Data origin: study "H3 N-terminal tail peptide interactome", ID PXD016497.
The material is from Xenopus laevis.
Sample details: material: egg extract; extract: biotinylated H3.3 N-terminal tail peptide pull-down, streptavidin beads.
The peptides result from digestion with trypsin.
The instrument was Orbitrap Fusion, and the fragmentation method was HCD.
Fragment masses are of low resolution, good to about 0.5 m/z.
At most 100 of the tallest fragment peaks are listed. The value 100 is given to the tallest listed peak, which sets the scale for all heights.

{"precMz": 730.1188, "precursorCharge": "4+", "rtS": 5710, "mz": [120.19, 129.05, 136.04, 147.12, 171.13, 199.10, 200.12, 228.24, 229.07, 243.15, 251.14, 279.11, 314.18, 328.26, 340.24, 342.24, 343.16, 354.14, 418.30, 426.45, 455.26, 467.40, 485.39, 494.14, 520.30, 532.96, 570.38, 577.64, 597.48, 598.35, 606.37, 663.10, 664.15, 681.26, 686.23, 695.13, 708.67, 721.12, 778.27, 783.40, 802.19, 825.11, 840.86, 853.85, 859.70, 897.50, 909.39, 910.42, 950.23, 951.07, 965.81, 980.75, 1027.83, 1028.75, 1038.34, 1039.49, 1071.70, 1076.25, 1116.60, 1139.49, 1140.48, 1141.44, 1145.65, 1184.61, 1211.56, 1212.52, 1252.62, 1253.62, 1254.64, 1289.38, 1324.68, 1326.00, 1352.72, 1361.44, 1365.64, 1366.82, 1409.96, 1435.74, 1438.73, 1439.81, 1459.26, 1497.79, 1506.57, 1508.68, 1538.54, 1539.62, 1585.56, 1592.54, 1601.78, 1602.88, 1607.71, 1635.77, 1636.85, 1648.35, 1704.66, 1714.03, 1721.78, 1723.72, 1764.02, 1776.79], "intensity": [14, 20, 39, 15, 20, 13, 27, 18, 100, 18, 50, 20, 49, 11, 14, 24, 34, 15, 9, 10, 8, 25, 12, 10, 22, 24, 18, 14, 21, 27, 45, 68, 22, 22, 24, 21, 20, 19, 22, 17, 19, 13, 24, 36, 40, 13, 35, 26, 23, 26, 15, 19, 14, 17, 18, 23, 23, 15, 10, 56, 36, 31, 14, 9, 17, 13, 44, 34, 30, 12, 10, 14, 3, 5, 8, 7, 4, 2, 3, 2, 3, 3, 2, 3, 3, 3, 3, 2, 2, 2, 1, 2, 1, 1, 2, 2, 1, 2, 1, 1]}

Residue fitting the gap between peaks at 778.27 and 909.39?
The match is methionine (M): gap 131.12, residue mass 131.04.

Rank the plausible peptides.
GGNIGDGGGAADRVINQILTEMDGMSIKK
Match confidence: 99%

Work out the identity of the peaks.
[(147.12, "y1"), (606.37, "y5"), (778.27, "y7"), (909.39, "y8"), (455.26, "y8 2+"), (1038.34, "y9"), (1139.49, "y10"), (570.38, "y10 2+"), (1252.62, "y11"), (1365.64, "y12"), (1607.71, "y14"), (1145.65, "y21 2+"), (783.40, "y22 3+"), (802.19, "y23 3+"), (859.70, "y25 3+"), (897.50, "y26 3+"), (229.07, "b3"), (342.24, "b4"), (200.12, "b5 2+"), (343.16, "b9 2+"), (129.05, "y1-H2O"), (314.18, "a4"), (1140.48, "y10 iso1"), (1253.62, "y11 iso1"), (1366.82, "y12 iso1")]

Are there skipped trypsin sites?
No cut occurred after R13 and K28, so the count is 2.

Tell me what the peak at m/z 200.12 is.
m/z 200.12: b5 2+, the first 5 residues (GGNIG), charge 2+.